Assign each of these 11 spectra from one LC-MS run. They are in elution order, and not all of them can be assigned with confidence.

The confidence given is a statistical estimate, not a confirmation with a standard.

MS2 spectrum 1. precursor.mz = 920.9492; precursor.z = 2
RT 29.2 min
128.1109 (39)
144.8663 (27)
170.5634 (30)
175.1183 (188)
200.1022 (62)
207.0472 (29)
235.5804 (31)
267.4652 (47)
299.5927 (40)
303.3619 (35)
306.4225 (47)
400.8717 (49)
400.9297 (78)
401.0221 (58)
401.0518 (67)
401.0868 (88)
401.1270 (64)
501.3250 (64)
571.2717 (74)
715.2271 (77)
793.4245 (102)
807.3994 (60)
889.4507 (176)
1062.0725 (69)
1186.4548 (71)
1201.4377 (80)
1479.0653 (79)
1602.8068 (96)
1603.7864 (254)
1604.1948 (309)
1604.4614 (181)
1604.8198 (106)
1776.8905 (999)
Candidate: AQLEEVHEQM(+15.99)EGLRR
ID confidence: probable, 90%
Alternatives: none in contention
Theoretical neutral mass: 1839.8897 Da
Stretches of unproven order: A1-Q2, L3-E5, V6-H7, E8-E11, G12-R14
Matched peaks: 175.1183 (y1), 200.1022 (b2), 501.3250 (y4), 571.2717 (b5), 807.3994 (b7)

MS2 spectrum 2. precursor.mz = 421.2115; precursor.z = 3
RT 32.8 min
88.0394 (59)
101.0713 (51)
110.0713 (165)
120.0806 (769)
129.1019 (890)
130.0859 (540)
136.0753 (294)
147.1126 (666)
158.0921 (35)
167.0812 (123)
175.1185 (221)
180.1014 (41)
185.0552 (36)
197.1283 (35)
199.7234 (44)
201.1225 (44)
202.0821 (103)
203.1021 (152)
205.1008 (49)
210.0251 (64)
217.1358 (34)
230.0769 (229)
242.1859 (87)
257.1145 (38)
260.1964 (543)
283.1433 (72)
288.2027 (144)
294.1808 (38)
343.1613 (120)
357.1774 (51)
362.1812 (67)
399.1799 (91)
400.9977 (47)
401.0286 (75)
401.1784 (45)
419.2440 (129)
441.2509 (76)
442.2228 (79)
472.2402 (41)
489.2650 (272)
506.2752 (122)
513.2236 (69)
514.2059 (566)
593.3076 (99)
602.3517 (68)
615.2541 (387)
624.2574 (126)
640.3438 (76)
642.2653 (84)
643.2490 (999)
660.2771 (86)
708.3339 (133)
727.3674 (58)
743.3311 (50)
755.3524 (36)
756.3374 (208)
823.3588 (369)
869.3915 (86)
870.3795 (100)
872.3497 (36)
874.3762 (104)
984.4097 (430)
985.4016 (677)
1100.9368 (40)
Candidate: QMRDELNDIK
ID confidence: probable, 90%
Alternatives: none in contention
Theoretical neutral mass: 1260.6132 Da
Protein match: LTD domain-containing protein (A0A5K4FFR4)
Position in protein: 138-147
Stretches of unproven order: Q1-E5, N7-D8
Matched peaks: 88.0394 (immonium D), 101.0713 (a1), 129.1019 (y1-H2O), 130.0859 (y1-NH3), 147.1126 (y1), 202.0821 (internal ND-CO), 230.0769 (internal ND), 242.1859 (y2-H2O), 257.1145 (b4-H2O 2+), 260.1964 (y2), 343.1613 (internal LND), 357.1774 (internal ELN), 399.1799 (b3-NH3), 401.1784 (internal RDE), 472.2402 (y4-NH3), 489.2650 (y4), 513.2236 (b4-H2O), 514.2059 (b4-NH3), 602.3517 (y5), 642.2653 (b5-H2O), 643.2490 (b5-NH3), 660.2771 (b5), 755.3524 (b6-H2O), 756.3374 (b6-NH3), 869.3915 (b7-H2O), 870.3795 (b7-NH3), 984.4097 (b8-H2O), 985.4016 (b8-NH3)

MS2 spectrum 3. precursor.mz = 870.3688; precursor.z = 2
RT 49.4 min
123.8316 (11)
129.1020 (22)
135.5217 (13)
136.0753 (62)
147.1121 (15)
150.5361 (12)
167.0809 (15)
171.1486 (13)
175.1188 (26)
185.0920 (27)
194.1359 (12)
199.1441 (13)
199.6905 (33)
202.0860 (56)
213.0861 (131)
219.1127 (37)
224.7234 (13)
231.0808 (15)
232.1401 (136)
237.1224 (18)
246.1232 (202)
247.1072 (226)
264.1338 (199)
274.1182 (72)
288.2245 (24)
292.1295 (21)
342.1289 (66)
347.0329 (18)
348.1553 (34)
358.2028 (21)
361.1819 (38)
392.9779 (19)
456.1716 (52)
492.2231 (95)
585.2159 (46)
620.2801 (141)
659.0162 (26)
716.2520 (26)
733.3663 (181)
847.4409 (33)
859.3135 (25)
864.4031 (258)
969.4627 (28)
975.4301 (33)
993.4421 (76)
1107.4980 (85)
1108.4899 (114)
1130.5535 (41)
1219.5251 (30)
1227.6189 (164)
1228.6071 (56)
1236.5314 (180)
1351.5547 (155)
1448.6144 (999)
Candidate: QYPDENEMIQMEGR
ID confidence: secure, 99%
Alternatives: none in contention
Theoretical neutral mass: 1738.7291 Da
Protein match: Erythrocyte membrane protein, putative (A0A5K4F7L8)
Position in protein: 1112-1125
Stretches of unproven order: Q1-Y2
Matched peaks: 136.0753 (immonium Y), 175.1188 (y1), 185.0920 (internal PD-CO), 213.0861 (internal PD), 232.1401 (y2), 264.1338 (a2), 274.1182 (b2-H2O), 292.1295 (b2), 342.1289 (internal PDE), 361.1819 (y3), 456.1716 (internal PDEN), 492.2231 (y4), 585.2159 (internal PDENE), 620.2801 (y5), 716.2520 (internal PDENEM), 733.3663 (y6), 859.3135 (b7-NH3), 864.4031 (y7), 975.4301 (y8-H2O), 993.4421 (y8), 1107.4980 (y9), 1236.5314 (y10), 1351.5547 (y11), 1448.6144 (y12)

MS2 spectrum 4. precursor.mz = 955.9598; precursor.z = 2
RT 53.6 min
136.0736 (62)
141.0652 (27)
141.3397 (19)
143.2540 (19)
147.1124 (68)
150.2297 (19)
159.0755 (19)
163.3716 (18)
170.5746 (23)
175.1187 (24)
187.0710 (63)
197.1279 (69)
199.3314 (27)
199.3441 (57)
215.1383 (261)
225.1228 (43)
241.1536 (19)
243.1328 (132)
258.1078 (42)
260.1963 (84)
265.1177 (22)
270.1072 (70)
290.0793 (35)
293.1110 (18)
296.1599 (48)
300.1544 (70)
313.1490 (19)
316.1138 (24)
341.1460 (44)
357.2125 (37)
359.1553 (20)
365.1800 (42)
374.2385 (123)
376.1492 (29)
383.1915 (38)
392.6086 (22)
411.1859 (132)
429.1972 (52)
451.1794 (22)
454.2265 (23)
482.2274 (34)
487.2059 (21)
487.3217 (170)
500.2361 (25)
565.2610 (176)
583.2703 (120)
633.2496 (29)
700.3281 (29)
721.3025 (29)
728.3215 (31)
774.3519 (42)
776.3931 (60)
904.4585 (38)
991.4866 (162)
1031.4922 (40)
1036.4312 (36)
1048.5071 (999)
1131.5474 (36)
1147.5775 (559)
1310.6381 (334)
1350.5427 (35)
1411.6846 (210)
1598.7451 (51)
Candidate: ELADATYVGSQC(+57.02)ELNLK
ID confidence: secure, 99%
Alternatives: none in contention
Theoretical neutral mass: 1909.9091 Da
Stretches of unproven order: E1-L2, A3-D4, C12-E13
Matched peaks: 136.0736 (immonium Y), 147.1124 (y1), 159.0755 (internal AD-CO), 187.0710 (internal AD), 215.1383 (a2), 225.1228 (b2-H2O), 243.1328 (b2), 258.1078 (internal ADA), 260.1963 (y2), 265.1177 (internal TY), 290.0793 (internal C(+57.02)E), 296.1599 (b3-H2O), 300.1544 (internal LAD), 357.2125 (y3-NH3), 359.1553 (internal ADAT), 374.2385 (y3), 411.1859 (b4-H2O), 429.1972 (b4), 451.1794 (internal DATY), 482.2274 (b5-H2O), 487.3217 (y4), 500.2361 (b5), 583.2703 (b6-H2O), 776.3931 (y6), 904.4585 (y7), 991.4866 (y8), 1048.5071 (y9), 1147.5775 (y10), 1310.6381 (y11), 1411.6846 (y12)

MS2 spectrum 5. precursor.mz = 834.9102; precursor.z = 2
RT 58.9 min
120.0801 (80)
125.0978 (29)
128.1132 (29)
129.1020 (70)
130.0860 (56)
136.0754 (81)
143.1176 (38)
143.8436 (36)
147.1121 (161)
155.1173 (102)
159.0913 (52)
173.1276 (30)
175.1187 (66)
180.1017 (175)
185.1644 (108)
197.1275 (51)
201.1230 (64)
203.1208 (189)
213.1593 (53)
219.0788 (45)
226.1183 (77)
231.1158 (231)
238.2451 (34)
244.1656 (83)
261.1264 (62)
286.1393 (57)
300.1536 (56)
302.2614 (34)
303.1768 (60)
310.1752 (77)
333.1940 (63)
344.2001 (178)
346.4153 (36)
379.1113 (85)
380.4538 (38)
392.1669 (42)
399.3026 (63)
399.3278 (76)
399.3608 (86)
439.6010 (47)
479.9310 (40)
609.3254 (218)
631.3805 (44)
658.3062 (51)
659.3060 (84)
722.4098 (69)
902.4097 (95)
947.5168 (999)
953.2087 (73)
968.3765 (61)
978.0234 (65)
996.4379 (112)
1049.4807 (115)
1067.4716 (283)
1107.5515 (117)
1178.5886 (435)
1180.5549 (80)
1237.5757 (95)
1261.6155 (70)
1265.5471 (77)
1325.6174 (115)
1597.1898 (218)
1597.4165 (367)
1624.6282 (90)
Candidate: VMLM(+15.99)AC(+57.02)PQLGELYK
ID confidence: secure, 99%
Alternatives: none in contention
Theoretical neutral mass: 1667.8085 Da
Protein match: Putative p30 dbc protein (G4VSY1)
Position in protein: 201-214
Stretches of unproven order: V1-M2, P7-Q8, G10-L12
Matched peaks: 129.1020 (y1-H2O), 130.0860 (y1-NH3), 136.0754 (immonium Y), 147.1121 (y1), 203.1208 (a2), 219.0788 (internal M(+15.99)A), 226.1183 (internal PQ), 231.1158 (b2), 261.1264 (internal LM(+15.99)), 300.1536 (internal LGE), 310.1752 (y2), 344.2001 (b3), 379.1113 (internal M(+15.99)AC(+57.02)), 392.1669 (internal MLM(+15.99)), 609.3254 (y5), 658.3062 (b6-CH4SO), 722.4098 (y6), 947.5168 (y8), 1107.5515 (y9), 1178.5886 (y10), 1261.6155 (y11-CH4SO), 1325.6174 (y11)

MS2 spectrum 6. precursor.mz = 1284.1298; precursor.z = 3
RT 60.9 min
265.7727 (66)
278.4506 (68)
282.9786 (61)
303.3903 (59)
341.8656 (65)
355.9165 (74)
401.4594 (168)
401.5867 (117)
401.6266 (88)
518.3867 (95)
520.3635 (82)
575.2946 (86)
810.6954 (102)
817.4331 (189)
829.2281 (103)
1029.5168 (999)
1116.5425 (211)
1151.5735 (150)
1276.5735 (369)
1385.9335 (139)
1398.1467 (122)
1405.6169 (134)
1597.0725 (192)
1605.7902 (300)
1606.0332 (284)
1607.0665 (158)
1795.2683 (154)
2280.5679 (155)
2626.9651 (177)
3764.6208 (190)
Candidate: LC(+57.02)GM(+15.99)EGEEC(+57.02)MDDFNC(+57.02)C(+57.02)EEYEC(+57.02)SPDLQC(+57.02)QLR
ID confidence: outside chance, 30%
Alternatives: LC(+57.02)GMEGEEC(+57.02)M(+15.99)DDFNC(+57.02)C(+57.02)EEYEC(+57.02)SPDLQC(+57.02)QLR (outside chance, 30%)
The peaks do not settle the modification site.
Matched peaks (top candidate): 817.4331 (y6), 1029.5168 (y8), 1116.5425 (y9), 1276.5735 (y10), 1405.6169 (y11)

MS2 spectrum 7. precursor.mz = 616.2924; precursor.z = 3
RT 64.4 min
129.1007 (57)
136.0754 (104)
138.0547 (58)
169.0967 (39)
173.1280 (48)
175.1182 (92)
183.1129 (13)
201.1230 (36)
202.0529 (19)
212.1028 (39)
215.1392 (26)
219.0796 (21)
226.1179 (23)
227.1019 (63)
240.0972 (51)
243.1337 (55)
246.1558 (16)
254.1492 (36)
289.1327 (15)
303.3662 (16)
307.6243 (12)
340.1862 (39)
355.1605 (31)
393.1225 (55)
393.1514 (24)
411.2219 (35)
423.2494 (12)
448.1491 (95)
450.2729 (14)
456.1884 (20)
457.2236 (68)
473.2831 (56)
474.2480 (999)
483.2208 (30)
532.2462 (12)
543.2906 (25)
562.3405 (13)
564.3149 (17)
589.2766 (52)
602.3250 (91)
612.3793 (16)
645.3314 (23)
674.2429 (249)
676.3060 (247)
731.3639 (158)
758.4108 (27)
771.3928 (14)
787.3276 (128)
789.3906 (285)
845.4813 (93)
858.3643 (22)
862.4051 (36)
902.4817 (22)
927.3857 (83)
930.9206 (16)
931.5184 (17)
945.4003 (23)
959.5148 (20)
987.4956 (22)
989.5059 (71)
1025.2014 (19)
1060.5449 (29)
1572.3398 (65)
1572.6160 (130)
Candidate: AM(+15.99)NDPEIASILSDPAMR
ID confidence: secure, 99%
Alternatives: none in contention
Theoretical neutral mass: 1845.8601 Da
Protein match: Stress-induced-phosphoprotein 1 (G4VPU9)
Position in protein: 266-282
Stretches of unproven order: A1-M2, N3-D4, P5-E6, P14-M16
Matched peaks: 169.0967 (internal PA), 173.1280 (internal SI-CO), 175.1182 (y1), 183.1129 (internal SI-H2O), 201.1230 (internal SI), 215.1392 (internal EI-CO), 219.0796 (b2), 227.1019 (internal PE), 243.1337 (internal EI), 289.1327 (y2-NH3), 340.1862 (internal PEI), 411.2219 (internal PEIA), 448.1491 (b4), 457.2236 (y4-NH3), 474.2480 (y4), 589.2766 (y5), 674.2429 (b6), 676.3060 (y6), 787.3276 (b7), 789.3906 (y7), 858.3643 (b8), 902.4817 (y8), 927.3857 (b9-H2O), 945.4003 (b9), 989.5059 (y9), 1060.5449 (y10)
Likely also present: AKLESTLDEMEENLAR, 3+, precursor 616.97. Ions: 246.1558 (y2), 473.2831 (y4), 602.3250 (y5), 731.3639 (y6), 862.4051 (y7), 987.4956 (b9)

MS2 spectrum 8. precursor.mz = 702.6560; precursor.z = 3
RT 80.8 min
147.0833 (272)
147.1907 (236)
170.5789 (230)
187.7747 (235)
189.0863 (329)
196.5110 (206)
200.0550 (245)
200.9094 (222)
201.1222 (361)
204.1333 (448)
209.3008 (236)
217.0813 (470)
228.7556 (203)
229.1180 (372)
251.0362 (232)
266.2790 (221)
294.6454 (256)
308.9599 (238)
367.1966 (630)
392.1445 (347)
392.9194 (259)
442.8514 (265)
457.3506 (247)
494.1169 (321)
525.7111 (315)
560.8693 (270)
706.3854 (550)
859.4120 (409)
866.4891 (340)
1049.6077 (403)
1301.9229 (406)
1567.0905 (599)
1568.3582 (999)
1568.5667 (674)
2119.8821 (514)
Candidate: SEIDLQDIM(+15.99)DAYESIYGK
ID confidence: uncertain, 60%
Alternatives: none in contention
Matched peaks: 189.0863 (a2), 204.1333 (y2), 217.0813 (b2), 367.1966 (y3), 859.4120 (y7)

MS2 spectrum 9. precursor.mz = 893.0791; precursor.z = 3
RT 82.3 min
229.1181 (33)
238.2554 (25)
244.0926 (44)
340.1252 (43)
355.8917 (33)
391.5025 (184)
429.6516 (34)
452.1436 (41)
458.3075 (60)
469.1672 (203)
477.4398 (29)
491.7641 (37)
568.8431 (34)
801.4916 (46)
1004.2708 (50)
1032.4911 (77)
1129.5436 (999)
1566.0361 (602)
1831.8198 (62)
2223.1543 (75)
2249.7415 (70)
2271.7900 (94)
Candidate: (-17.03)-QNNELQDISFNYVPGEDSADVLAR
ID confidence: probable, 90%
Alternatives: none in contention
Theoretical neutral mass: 2676.2304 Da
Protein match: non-specific serine/threonine protein kinase (G4LW63)
Position in protein: 540-563
Stretches of unproven order: Q1-N3, L5-V13, G15-E16, D17-D20, V21-R24
Matched peaks: 229.1181 (internal DI), 244.0926 (internal NE), 340.1252 (b3), 452.1436 (b4-NH3), 458.3075 (y4), 469.1672 (b4), 1032.4911 (y10), 1129.5436 (y11), 1831.8198 (b16)

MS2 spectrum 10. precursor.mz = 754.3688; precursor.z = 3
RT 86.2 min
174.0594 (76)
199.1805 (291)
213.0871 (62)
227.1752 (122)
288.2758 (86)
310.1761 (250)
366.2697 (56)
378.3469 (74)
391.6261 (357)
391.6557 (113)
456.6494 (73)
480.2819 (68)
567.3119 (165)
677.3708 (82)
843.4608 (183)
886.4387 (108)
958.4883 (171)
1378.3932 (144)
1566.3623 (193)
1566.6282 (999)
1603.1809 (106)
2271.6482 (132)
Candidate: LLLDPDMSAAEFDYLSGIYK
ID confidence: probable, 90%
Alternatives: none in contention
Theoretical neutral mass: 2260.0973 Da
Protein match: Dolichyl-diphosphooligosaccharide--protein glycosyltransferase subunit 2 (G4LWX4)
Position in protein: 510-529
Stretches of unproven order: L3-F12, Y14-L15, G17-I18, Y19-K20
Matched peaks: 199.1805 (a2), 227.1752 (b2), 310.1761 (y2), 480.2819 (y4), 567.3119 (y5), 843.4608 (y7), 958.4883 (y8)

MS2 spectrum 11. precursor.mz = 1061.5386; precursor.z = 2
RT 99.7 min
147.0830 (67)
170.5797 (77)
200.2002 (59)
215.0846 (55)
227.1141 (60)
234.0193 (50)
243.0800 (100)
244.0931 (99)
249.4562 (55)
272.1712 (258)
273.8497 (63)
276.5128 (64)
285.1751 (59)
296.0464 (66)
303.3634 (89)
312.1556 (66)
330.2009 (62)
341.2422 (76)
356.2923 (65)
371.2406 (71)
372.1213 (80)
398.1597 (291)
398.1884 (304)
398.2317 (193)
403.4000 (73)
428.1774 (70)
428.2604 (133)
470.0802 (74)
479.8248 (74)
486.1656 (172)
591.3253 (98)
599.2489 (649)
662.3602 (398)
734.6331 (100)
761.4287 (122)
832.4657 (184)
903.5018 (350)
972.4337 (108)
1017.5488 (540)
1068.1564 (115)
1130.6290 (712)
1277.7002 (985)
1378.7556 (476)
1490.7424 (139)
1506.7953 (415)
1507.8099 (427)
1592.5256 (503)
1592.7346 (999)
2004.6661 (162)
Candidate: QMENIQTFLNAAVAYGVPR
ID confidence: secure, 99%
Alternatives: none in contention
Theoretical neutral mass: 2121.0677 Da
Protein match: Calponin (G4LUS0)
Position in protein: 95-113
Stretches of unproven order: Q1-I5, P18-R19
Matched peaks: 243.0800 (b2-NH3), 244.0931 (internal EN), 272.1712 (y2), 371.2406 (y3), 372.1213 (b3-NH3), 428.2604 (y4), 486.1656 (b4-NH3), 591.3253 (y5), 599.2489 (b5-NH3), 662.3602 (y6), 761.4287 (y7), 832.4657 (y8), 903.5018 (y9), 1017.5488 (y10), 1130.6290 (y11), 1277.7002 (y12), 1378.7556 (y13), 1506.7953 (y14), 1507.8099 (y14 isotope)

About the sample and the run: Taxonomy: Schistosoma mansoni. Recorded for this sample: material: esophageal fragment of adult worm; time: adult, 45 days after mouse infection. Peptides were produced with trypsin as the protease. Source instrument: Q Exactive HF.